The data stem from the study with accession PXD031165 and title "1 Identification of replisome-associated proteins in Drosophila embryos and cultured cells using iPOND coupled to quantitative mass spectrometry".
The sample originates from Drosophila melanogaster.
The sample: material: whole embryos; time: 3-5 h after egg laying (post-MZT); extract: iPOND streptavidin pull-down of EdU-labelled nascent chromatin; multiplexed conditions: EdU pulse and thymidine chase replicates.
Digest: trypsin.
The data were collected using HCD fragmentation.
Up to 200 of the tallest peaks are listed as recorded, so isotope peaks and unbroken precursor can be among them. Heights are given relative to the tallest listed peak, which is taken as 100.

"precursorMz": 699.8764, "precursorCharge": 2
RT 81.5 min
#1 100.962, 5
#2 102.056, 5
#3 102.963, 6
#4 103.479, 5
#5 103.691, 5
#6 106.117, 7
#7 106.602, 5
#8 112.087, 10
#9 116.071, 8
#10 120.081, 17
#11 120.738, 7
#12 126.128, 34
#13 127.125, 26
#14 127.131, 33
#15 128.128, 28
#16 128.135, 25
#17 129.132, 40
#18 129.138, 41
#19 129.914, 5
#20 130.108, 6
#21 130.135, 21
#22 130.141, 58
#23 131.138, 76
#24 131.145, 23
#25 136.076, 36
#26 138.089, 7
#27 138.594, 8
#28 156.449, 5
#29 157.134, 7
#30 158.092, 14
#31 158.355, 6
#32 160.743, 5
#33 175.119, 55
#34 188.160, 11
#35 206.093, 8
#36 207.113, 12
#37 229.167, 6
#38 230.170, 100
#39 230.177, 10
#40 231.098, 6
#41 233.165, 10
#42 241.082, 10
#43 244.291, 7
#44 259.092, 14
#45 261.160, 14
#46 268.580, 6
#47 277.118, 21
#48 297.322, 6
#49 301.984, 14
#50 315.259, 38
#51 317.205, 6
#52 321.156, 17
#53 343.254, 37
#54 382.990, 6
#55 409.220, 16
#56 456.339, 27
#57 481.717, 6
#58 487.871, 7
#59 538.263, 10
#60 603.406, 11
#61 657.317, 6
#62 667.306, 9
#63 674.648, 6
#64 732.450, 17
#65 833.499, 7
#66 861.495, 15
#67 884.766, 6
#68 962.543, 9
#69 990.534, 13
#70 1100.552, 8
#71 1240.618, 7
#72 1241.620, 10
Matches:
  [TMT6plex]-LIFEEEAYR (0.99)
Formula: C62[13C]4H100N13[15N]O19
Share of listed intensity explained: 79%
Taxon: Drosophila melanogaster
Neutral mass: 1397.738 Da
Order taken from the database: A7-Y8
Annotated peaks:
ion	m/z
intact tag	230.170
reporter ion	131.138
reporter ion	130.141
y1	175.119
reporter ion	129.138
reporter ion	129.132
a1	315.259
b1	343.254
immonium Y	136.076
reporter ion	126.128
reporter ion	127.131
reporter ion	128.128
b2	456.339
reporter ion	127.125
reporter ion	128.135
reporter ion	131.145
reporter ion	130.135
int. FE	277.118
y2-NH3	321.156
b4	732.450
immonium F	120.081
y3	409.220
b5	861.495
y1-NH3	158.092
int. EE	259.092
int. IF	261.160
b6	990.534
b3	603.406
int. IF-CO	233.165
y4	538.263
immonium R-NH3	112.087
int. EE-H2O	241.082
a6	962.543
y5	667.306
a5	833.499
int. EE-CO	231.098
immonium E	102.056